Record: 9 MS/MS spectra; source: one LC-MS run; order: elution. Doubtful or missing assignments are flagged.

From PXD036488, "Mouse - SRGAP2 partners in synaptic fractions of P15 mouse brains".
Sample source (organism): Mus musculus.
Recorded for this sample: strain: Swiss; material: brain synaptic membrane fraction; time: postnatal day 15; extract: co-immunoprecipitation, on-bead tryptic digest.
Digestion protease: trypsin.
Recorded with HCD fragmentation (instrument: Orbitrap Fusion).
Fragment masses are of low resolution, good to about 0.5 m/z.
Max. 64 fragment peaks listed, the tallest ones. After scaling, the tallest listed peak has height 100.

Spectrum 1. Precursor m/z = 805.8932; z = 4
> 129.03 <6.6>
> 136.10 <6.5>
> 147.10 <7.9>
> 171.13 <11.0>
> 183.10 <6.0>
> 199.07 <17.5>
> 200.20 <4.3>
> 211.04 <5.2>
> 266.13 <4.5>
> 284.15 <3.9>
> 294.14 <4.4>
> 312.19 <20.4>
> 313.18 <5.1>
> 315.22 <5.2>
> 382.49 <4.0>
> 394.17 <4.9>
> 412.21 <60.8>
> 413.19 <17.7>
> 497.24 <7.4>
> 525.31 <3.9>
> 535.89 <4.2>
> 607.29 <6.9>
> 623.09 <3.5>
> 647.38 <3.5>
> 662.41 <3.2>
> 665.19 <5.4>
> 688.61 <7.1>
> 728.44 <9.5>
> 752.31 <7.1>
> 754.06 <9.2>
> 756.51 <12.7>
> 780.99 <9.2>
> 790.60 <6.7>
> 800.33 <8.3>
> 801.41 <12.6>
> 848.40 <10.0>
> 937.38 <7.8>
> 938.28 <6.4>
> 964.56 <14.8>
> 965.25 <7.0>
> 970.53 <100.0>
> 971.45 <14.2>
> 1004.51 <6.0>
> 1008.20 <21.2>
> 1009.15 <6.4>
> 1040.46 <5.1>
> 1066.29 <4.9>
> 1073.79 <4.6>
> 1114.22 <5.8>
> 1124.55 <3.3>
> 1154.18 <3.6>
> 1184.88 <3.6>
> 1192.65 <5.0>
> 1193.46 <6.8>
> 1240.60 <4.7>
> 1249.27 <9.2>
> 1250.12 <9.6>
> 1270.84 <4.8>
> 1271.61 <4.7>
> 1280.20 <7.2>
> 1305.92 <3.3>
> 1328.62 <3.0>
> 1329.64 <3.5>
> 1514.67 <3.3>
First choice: TPLPTVN[+0.9840]ERDTENHTSVDGYTETHIPPAK (0.55); TPLPTVNERDTENHTSVDGYTETHIPPAK as its M+1 isotope (0.15); TPLPTVNERDTEN[+0.9840]HTSVDGYTETHIPPAK (0.15); TPLPTVNER[+0.9840]DTENHTSVDGYTETHIPPAK (0.05)
Protein's organism: Mus musculus
What each peak is (top candidate): 147.10 y(1) | 315.22 y(3) | 412.21 y(4) | 525.31 y(5) | 662.41 y(6) | 497.24 y(9)²⁺ | 607.29 y(11)²⁺ | 1328.62 y(12) | 1514.67 y(14) | 1184.88 y(21)²⁺ | 1249.27 y(22)²⁺ | 970.53 y(26)³⁺ | 1008.20 y(27)³⁺ | 199.07 b(2) | 312.19 b(3) | 1124.55 b(10) | 1004.51 b(18)²⁺ | 1280.20 b(23)²⁺ | 129.03 y(1)-H2O | 394.17 y(4)-H2O | 964.56 y(26)-H2O³⁺ | 294.14 b(3)-H2O | 171.13 a(2) | 284.15 a(3) | 801.41 precursor-H2O⁴⁺ | 136.10 Y immonium | 413.19 y(4) 13C

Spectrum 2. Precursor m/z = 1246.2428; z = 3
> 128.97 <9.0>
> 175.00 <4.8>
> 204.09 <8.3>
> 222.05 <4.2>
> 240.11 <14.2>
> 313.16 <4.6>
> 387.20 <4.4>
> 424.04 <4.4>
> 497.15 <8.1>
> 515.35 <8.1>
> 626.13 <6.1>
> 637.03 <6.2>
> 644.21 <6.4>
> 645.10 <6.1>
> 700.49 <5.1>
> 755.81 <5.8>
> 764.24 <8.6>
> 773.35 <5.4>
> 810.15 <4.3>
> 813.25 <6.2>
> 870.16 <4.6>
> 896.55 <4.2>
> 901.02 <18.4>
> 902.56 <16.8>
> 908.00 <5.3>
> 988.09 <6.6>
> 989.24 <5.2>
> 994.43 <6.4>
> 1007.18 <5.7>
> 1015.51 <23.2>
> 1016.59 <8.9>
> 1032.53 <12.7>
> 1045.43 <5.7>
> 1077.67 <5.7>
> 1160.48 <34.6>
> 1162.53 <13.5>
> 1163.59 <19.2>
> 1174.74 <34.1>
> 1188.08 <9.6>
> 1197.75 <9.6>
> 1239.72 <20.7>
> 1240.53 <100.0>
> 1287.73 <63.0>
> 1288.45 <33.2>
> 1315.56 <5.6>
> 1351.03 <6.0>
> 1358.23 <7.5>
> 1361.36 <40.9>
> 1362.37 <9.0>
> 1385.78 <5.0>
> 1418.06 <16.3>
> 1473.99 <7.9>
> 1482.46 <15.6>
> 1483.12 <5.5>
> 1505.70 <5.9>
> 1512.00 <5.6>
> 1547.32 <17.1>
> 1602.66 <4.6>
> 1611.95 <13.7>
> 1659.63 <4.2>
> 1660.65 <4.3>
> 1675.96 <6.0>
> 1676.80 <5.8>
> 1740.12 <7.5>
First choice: KEKEEEELFPESERPEMLSEQEHMSISGSSAR as its M+1 isotope (0.70)
What each peak is: 175.00 y(1) | 764.24 y(8) | 1032.53 y(10) | 1505.70 y(14) | 810.15 y(15)²⁺ | 1174.74 y(21)²⁺ | 1287.73 y(23)²⁺ | 1361.36 y(24)²⁺ | 908.00 y(24)³⁺ | 1418.06 y(25)²⁺ | 1482.46 y(26)²⁺ | 1675.96 y(29)²⁺ | 1740.12 y(30)²⁺ | 1160.48 y(30)³⁺ | 515.35 b(4) | 644.21 b(5) | 773.35 b(6) | 387.20 b(6)²⁺ | 902.56 b(7) | 1015.51 b(8) | 1162.53 b(9) | 1288.45 b(21)²⁺ | 1188.08 b(31)³⁺ | 240.11 b(2)-H2O | 497.15 b(4)-H2O | 1016.59 b(8) 13C

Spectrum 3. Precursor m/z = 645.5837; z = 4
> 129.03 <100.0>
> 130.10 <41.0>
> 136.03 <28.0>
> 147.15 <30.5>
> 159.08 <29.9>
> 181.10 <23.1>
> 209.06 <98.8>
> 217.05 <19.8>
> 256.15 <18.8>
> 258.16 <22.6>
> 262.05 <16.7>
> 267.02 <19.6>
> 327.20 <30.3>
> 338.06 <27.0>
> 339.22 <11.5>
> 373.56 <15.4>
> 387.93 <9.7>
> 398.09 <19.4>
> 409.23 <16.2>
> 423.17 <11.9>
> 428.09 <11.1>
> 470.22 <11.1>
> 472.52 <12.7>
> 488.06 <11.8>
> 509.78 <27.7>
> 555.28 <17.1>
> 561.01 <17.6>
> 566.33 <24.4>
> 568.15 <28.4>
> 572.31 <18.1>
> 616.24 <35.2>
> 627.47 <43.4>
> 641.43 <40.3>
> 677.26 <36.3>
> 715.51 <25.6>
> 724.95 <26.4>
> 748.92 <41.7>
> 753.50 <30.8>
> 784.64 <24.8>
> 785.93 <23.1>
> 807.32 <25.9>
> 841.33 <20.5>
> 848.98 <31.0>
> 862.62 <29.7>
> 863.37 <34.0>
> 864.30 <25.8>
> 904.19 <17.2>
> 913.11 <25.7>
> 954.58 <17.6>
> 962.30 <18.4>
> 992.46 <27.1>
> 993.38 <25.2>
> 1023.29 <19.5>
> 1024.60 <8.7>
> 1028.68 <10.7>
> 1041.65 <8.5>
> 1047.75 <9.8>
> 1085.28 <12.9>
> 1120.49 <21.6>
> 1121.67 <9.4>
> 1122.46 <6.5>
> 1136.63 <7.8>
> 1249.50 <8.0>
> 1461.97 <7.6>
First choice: AHEASSAVQHVNLLKEWSNSLEK as its M+2 isotope (0.99)
Share of listed intensity explained: 44% | Cleavages seen: 13 of 22 | Protein's organism: Mus musculus
What each peak is: 147.15 y(1) | 677.26 y(6) | 863.37 y(7) | 992.46 y(8) | 1120.49 y(9) | 848.98 y(14)²⁺ | 913.11 y(15)²⁺ | 1041.65 y(18)²⁺ | 1085.28 y(19)²⁺ | 209.06 b(2) | 338.06 b(3) | 409.23 b(4) | 753.50 b(8) | 509.78 b(10)²⁺ | 616.24 b(12)²⁺ | 129.03 y(1)-H2O | 258.16 y(2)-H2O | 181.10 a(2) | 572.31 y(5)-H2O or b(16)³⁺ | 159.08 W immonium | 1121.67 y(9) 13C

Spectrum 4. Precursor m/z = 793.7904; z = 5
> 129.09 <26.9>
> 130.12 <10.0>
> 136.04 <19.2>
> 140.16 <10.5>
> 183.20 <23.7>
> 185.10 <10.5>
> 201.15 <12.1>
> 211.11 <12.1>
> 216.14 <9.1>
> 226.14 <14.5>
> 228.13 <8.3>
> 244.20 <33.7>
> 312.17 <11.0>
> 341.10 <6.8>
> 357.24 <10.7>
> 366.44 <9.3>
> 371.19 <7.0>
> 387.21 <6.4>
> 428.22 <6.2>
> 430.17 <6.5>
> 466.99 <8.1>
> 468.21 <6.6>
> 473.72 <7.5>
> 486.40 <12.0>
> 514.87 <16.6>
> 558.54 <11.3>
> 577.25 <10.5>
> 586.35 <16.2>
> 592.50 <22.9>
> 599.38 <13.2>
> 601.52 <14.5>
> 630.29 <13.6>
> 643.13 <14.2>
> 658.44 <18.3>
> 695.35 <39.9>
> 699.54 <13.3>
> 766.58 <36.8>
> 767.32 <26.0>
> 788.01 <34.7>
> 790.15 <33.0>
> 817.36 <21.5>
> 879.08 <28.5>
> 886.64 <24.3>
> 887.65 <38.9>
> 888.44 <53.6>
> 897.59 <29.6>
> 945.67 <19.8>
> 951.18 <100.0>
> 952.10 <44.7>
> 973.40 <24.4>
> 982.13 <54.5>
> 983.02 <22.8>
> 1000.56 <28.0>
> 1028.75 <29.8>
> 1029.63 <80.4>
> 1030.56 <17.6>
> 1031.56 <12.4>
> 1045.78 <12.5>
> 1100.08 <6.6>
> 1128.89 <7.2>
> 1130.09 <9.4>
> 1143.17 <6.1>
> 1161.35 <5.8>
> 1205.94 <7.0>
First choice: AFRSDSHGLGSSLTDSSSLGVGASCRPSSQPIMSQNLPK as its M+3 isotope (0.85)
Share of listed intensity explained: 32% | Cleavages seen: 12 of 38 | Protein's organism: Mus musculus
What each peak is: 244.20 y(2) | 357.24 y(3) | 599.38 y(5) | 817.36 y(7) | 951.18 y(18)²⁺ | 577.25 b(5) | 430.17 b(8)²⁺ | 486.40 b(9)²⁺ | 558.54 b(11)²⁺ | 658.44 b(13)²⁺ | 766.58 b(15)²⁺ | 982.13 b(20)²⁺ | 129.09 y(1)-H2O | 226.14 y(2)-H2O | 201.15 b(2)-H2O | 1130.09 b(24)-H2O²⁺ | 1000.56 y(19)²⁺ or a(10)

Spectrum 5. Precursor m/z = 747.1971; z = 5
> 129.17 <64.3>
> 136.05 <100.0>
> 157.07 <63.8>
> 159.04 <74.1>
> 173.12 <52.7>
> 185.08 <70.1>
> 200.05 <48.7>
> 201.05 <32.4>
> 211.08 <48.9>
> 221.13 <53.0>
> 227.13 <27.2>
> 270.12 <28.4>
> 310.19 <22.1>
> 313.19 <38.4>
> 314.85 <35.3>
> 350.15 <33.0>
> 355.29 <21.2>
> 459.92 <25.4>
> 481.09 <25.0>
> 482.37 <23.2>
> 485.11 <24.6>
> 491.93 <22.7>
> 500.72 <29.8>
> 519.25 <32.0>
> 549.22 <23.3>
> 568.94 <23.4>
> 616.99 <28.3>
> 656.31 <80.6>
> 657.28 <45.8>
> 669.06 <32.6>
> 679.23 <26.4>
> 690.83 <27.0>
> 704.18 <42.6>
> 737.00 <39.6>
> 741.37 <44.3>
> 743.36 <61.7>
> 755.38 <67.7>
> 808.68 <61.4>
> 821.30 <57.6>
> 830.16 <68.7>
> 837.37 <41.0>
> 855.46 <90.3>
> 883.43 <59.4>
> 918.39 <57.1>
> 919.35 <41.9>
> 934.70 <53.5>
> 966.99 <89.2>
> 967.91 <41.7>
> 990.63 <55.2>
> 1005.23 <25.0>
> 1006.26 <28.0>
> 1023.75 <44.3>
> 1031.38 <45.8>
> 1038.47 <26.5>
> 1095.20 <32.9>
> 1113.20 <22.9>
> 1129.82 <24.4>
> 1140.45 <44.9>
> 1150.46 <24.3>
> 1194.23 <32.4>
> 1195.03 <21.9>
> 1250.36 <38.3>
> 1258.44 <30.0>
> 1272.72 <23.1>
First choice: LAQGEYVAPEKIENIYIRSEPVAQIYVHGDSLK as its M+2 isotope (0.90)
Share of listed intensity explained: 35% | Cleavages seen: 12 of 32 | Protein's organism: Mus musculus
What each peak is: 519.25 y(5) | 656.31 y(6) | 755.38 y(7) | 918.39 y(8) | 459.92 y(8)²⁺ | 1031.38 y(9) | 1038.47 y(18)²⁺ | 1272.72 y(22)²⁺ | 934.70 y(24)³⁺ | 990.63 y(26)³⁺ | 1023.75 y(27)³⁺ | 185.08 b(2) | 313.19 b(3) | 157.07 a(2) | 966.99 b(17)²⁺ or y(25)³⁺ | 136.05 Y immonium | 657.28 y(6) 13C | 919.35 y(8) 13C

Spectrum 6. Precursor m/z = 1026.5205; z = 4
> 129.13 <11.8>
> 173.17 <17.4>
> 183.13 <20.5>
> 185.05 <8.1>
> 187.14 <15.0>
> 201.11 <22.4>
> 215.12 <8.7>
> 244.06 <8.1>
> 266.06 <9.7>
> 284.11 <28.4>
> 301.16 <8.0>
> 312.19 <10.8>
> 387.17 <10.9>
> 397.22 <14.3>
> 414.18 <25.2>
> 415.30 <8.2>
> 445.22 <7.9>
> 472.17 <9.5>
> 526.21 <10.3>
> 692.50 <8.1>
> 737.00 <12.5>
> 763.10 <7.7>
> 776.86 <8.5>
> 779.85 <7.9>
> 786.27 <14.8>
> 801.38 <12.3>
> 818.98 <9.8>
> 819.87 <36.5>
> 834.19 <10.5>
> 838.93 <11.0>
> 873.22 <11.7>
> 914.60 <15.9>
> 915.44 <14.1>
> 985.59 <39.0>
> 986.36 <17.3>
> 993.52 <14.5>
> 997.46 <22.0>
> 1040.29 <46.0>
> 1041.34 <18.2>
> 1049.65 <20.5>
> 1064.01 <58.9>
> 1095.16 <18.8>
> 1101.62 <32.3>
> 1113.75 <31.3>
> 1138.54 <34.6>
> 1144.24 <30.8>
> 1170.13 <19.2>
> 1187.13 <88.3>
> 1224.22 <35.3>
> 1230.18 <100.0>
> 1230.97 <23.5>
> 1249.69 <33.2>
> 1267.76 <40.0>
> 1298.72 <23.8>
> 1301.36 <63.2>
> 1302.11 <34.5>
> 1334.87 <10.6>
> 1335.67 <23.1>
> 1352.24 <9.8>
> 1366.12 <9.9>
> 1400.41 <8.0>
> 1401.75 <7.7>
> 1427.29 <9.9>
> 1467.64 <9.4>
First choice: VTTLEEQLAGAHQQVSALQQGAGIRDGVAEEEGTVDLGPK as its M+1 isotope (0.25); VTTLEEQLAGAHQQ[+0.9840]VSALQQGAGIRDGVAEEEGTVDLGPK (0.15); VTTLEEQLAGAHQ[+0.9840]QVSALQQGAGIRDGVAEEEGTVDLGPK (0.15); VTTLEEQ[+0.9840]LAGAHQQVSALQQGAGIRDGVAEEEGTVDLGPK (0.10)
What each peak is (top candidate): 244.06 y(2) | 301.16 y(3) | 414.18 y(4) | 786.27 y(8) | 1049.65 y(21)²⁺ | 1170.13 y(23)²⁺ | 1298.72 y(26)²⁺ | 997.46 y(29)³⁺ | 1040.29 y(31)³⁺ | 1101.62 y(33)³⁺ | 1144.24 y(34)³⁺ | 1187.13 y(35)³⁺ | 1230.18 y(36)³⁺ | 1267.76 y(37)³⁺ | 1301.36 y(38)³⁺ | 201.11 b(2) | 801.38 b(7) | 914.60 b(8) | 129.13 y(1)-H2O | 183.13 b(2)-H2O | 526.21 b(5)-H2O | 173.17 a(2) | 284.11 b(3)-H2O or y(3)-NH3 | 397.22 b(4)-H2O or y(4)-NH3 | 985.59 b(9) or y(20)²⁺ | 1113.75 y(22)²⁺ or b(11)

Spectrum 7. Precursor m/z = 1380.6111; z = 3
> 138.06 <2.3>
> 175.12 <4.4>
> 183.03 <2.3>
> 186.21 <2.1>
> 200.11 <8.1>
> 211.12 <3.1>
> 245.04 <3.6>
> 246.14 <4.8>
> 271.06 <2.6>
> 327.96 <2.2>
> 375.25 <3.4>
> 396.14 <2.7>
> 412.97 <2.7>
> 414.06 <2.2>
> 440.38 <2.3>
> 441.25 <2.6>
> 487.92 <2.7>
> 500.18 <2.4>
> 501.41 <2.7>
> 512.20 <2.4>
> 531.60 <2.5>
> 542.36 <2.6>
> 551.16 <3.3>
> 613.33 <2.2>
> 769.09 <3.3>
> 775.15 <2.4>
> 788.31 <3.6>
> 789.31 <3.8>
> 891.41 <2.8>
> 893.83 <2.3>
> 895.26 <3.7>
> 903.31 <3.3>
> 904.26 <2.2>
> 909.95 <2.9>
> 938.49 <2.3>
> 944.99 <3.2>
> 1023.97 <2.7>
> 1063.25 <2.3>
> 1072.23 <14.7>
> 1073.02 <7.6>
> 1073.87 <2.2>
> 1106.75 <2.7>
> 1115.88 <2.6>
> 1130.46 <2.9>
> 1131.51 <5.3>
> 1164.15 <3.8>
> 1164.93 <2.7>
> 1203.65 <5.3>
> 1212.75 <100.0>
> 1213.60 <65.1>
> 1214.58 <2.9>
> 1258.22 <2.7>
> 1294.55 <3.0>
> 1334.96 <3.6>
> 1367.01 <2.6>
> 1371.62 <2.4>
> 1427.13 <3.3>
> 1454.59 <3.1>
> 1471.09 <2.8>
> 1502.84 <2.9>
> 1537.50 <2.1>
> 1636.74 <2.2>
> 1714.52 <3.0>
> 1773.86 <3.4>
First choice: AQAGLTATDENEDDLGLPPSPGDSSYYQDQVDEFHEAR as its M+2 isotope (0.85); AQAGLTATDEN[+0.9840]EDDLGLPPSPGDSSYYQDQVDEFHEAR as its M+1 isotope (0.10)
Share of listed intensity explained: 46% | Cleavages seen: 16 of 37 | Protein's organism: Mus musculus
What each peak is (top candidate): 175.12 y(1) | 246.14 y(2) | 375.25 y(3) | 512.20 y(4) | 788.31 y(6) | 903.31 y(7) | 1130.46 y(9) | 893.83 y(14)²⁺ | 1072.23 y(18)²⁺ | 1164.15 y(20)²⁺ | 1212.75 y(21)²⁺ | 200.11 b(2) | 271.06 b(3) | 441.25 b(5) | 542.36 b(6) | 613.33 b(7) | 183.03 b(2)-NH3 | 904.26 y(7) 13C

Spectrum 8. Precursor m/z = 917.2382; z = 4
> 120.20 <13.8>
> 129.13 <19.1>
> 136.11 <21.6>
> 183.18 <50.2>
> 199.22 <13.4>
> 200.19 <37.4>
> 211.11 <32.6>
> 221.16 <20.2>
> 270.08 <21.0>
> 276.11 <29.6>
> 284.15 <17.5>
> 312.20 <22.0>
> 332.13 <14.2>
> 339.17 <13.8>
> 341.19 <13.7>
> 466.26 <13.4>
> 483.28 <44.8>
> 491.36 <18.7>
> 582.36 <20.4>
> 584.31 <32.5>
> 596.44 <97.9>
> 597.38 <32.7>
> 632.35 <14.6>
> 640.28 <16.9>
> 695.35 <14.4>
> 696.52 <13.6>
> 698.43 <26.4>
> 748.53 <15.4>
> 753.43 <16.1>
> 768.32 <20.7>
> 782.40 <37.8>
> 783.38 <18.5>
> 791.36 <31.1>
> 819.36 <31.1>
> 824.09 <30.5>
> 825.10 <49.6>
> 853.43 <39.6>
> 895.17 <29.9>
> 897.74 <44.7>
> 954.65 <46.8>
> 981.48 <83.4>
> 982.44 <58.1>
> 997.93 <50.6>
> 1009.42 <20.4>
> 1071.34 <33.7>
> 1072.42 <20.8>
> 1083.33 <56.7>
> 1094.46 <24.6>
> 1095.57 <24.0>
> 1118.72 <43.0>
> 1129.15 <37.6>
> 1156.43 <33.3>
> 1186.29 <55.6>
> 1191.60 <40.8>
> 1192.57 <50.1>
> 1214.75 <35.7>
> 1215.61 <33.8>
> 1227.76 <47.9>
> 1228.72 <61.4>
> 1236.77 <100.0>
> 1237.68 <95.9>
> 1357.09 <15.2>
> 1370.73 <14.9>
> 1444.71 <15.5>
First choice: QVIREDLGKEIHDLFLSFDDTPLGAASLAQVHK as its M+3 isotope (0.85); Q[+0.9840]VIREDLGKEIHDLFLSFDDTPLGAASLAQVHK as its M+2 isotope (0.05)
Share of listed intensity explained: 45% | Cleavages seen: 13 of 32 | Protein's organism: Mus musculus
What each peak is (top candidate): 284.15 y(2) | 582.36 y(5) | 695.35 y(6) | 782.40 y(7) | 853.43 y(8) | 981.48 y(10) | 491.36 y(10)²⁺ | 1191.60 y(12) | 596.44 y(12)²⁺ | 1009.42 y(19)²⁺ | 341.19 b(3) | 824.09 b(14)²⁺ | 897.74 b(15)²⁺ | 997.93 b(17)²⁺ | 1071.34 b(18)²⁺ | 1186.29 b(20)²⁺ | 791.36 b(20)³⁺ | 1236.77 b(21)²⁺ | 129.13 y(1)-H2O | 1227.76 b(21)-H2O²⁺ | 200.19 a(2) | 1094.46 y(11) or b(30)³⁺ | 120.20 F immonium | 783.38 y(7) 13C | 982.44 y(10) 13C

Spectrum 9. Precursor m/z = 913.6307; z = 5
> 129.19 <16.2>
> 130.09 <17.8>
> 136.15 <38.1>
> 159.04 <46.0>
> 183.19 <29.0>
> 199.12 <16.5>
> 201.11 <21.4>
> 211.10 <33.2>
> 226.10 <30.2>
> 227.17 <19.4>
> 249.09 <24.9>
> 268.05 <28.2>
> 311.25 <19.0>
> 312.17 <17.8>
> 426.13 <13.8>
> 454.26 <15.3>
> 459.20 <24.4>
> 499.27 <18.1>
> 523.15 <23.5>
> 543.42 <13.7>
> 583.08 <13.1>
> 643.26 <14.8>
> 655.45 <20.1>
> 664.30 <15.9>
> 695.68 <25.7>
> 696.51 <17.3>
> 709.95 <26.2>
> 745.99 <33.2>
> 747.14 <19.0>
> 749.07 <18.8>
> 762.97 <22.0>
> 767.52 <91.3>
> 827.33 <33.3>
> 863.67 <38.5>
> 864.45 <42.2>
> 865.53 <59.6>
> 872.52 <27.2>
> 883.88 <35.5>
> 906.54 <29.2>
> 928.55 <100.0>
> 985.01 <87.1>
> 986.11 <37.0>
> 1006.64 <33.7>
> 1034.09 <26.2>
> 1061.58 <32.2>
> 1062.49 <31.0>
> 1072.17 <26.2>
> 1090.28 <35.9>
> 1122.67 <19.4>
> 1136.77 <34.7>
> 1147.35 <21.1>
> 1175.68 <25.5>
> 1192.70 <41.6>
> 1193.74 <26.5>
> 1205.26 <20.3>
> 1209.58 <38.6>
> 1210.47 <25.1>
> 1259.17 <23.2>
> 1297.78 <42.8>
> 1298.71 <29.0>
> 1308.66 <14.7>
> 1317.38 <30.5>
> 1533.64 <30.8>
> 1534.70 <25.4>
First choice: DRYTKPLTFADCISDELPLGWEEAYDPQVGDYFIDHNTK as its M+2 isotope (0.90)
Share of listed intensity explained: 49% | Cleavages seen: 13 of 38 | Protein's organism: Mus musculus
What each peak is: 499.27 y(4) | 1209.58 y(10) | 1533.64 y(13) | 767.52 y(13)²⁺ | 906.54 y(15)²⁺ | 1006.64 y(17)²⁺ | 1192.70 y(20)²⁺ | 1297.78 y(22)²⁺ | 865.53 y(22)³⁺ | 664.30 b(5) | 1122.67 b(9) | 762.97 b(13)²⁺ | 928.55 b(16)²⁺ | 985.01 b(17)²⁺ | 1090.28 b(19)²⁺ | 745.99 b(20)³⁺ | 1317.38 b(34)³⁺ | 129.19 y(1)-H2O | 130.09 y(1)-NH3 | 1175.68 b(10)-H2O | 1308.66 y(11) or b(11) | 136.15 Y immonium | 159.04 W immonium | 1210.47 y(10) 13C | 1534.70 y(13) 13C